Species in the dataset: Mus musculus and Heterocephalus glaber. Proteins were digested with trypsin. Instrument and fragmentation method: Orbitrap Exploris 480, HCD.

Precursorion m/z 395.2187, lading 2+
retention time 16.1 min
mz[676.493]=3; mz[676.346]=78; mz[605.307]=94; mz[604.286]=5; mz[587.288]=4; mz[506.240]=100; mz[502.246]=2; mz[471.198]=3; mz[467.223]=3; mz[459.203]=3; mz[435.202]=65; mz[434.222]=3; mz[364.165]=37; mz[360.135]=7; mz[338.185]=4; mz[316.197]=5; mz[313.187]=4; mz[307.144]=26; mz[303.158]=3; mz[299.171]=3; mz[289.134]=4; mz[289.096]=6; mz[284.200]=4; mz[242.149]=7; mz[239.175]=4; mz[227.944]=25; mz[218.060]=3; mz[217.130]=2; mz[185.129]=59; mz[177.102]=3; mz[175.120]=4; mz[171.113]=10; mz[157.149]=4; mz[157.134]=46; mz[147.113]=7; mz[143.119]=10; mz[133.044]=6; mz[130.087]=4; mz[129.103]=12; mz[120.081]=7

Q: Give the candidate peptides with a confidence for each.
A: IAVAAGC(cam)K
How sure: 99%

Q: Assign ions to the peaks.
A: {"147.113": "y1", "307.144": "y2", "364.165": "y3", "435.202": "y4", "506.240": "y5", "605.307": "y6", "303.158": "y6++", "676.346": "y7", "185.129": "b2", "284.200": "b3", "129.103": "y1-H2O", "130.087": "y1-NH3", "289.134": "y2-H2O", "157.134": "a2", "143.119": "int. AV-CO", "171.113": "int. AV", "218.060": "int. GC(cam)", "242.149": "int. AVA", "289.096": "int. AGC(cam)", "299.171": "int. VAAG", "313.187": "int. AVAA", "360.135": "int. AAGC(cam)", "133.044": "immonium C(cam)"}

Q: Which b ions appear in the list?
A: b2 and b3.

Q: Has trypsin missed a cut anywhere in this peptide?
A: There are none.

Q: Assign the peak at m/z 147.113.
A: m/z 147.113 is y1: the last residue (K), charge 1+.